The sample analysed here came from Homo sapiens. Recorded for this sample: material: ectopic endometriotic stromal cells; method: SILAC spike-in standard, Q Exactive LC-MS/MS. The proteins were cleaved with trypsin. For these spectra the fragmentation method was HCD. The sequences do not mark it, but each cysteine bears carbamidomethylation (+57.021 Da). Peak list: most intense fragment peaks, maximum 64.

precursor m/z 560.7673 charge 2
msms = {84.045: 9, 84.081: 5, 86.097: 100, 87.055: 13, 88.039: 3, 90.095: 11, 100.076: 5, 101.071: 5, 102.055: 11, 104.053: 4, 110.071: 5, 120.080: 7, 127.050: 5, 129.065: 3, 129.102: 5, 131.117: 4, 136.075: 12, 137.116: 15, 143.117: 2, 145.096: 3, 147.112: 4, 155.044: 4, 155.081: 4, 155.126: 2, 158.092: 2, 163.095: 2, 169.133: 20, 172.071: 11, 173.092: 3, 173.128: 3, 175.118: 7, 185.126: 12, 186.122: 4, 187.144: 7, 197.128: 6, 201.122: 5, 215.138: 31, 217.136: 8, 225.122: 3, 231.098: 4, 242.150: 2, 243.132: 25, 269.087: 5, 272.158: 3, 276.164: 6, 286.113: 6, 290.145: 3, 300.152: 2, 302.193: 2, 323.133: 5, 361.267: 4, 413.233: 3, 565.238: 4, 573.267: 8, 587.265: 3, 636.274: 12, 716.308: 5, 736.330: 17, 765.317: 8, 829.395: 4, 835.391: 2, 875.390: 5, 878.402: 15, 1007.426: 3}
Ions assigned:
- 84.045: immonium E-H2O
- 86.097: immonium L/I
- 102.055: immonium E
- 158.092: y_1-NH3
- 175.118: y_1
- 215.138: a_2
- 225.122: b_2-H2O
- 231.098: int(ET)
- 243.132: b_2
- 276.164: y_2
- 565.238: y_4
- 636.274: y_5
- 765.317: y_6
- 878.402: y_7
Peptide candidates:
* LQ[+0.9840]LEACETR	0.99
Mods: deamidation on Q2 | Formula: C45H77N13O18S | Error: -2.7 ppm | Bond coverage: 6 of 8 | Protein match: Plectin (PLEC, Q15149) | Location: 1131-1139 | Observed mass: 1119.520 Da | Order not fixed by the main ion series: L1-Q2, C6-E7